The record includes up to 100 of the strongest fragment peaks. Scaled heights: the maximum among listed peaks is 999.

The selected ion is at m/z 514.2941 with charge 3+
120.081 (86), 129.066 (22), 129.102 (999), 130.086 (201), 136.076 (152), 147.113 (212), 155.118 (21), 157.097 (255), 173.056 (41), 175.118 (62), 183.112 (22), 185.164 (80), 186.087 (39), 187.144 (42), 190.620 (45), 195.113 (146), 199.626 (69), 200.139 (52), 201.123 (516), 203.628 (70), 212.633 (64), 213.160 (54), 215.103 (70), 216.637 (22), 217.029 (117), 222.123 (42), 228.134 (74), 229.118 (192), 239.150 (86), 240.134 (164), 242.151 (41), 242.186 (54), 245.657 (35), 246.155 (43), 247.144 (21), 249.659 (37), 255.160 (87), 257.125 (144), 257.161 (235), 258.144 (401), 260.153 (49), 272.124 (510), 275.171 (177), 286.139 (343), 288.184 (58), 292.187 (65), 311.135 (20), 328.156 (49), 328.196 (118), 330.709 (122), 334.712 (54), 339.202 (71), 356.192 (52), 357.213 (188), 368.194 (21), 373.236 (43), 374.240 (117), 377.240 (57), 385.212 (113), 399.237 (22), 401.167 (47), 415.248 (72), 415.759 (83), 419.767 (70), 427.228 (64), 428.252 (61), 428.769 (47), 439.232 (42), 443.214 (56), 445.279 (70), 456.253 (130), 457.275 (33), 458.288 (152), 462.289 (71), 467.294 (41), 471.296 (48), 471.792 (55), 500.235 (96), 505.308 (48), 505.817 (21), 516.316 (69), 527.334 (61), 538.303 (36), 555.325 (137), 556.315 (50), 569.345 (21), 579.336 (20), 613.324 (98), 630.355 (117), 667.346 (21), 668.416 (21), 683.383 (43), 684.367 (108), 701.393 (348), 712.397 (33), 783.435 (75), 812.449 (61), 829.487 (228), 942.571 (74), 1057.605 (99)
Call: VGDIVDIKANAAVQK
Certainty: 99%
PTMs: none; Chemical formula: C67H117N19O22; Bond coverage: 13 of 14; Measured neutral mass: 1539.860 Da; Residues whose order the peaks leave open: V1-G2
Peak annotations: 129.10 a2; 201.12 int. DI-28; 272.12 b3; 258.14 y2-17; 701.39 y7; 286.14 int. GDI; 157.10 b2; 257.16 y2-18; 829.49 y8; 147.11 y1; 130.09 y1-17; 229.12 int. DI; 357.21 y3-17; 275.17 y2; 257.13 int. ANA; 374.24 y3; 630.36 y6; 385.21 b4; 684.37 y7-17; 1057.61 y10; 613.32 y6-17; 185.16 int. IV-28; 942.57 y9; 228.13 int. VQ; 415.25 y8(2+); 215.10 int. VD; 445.28 y4; 516.32 y5; 428.25 y4-17; 443.21 int. DIVD; 471.79 y9(2+); 213.16 int. IV; 242.19 int. IK; 356.19 int. NAAV; 200.14 int. KA; 173.06 int. GD; 242.15 int. AAV; 186.09 int. AN

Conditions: Digested with trypsin. Peptides were fragmented with HCD and the spectra were recorded on Q Exactive.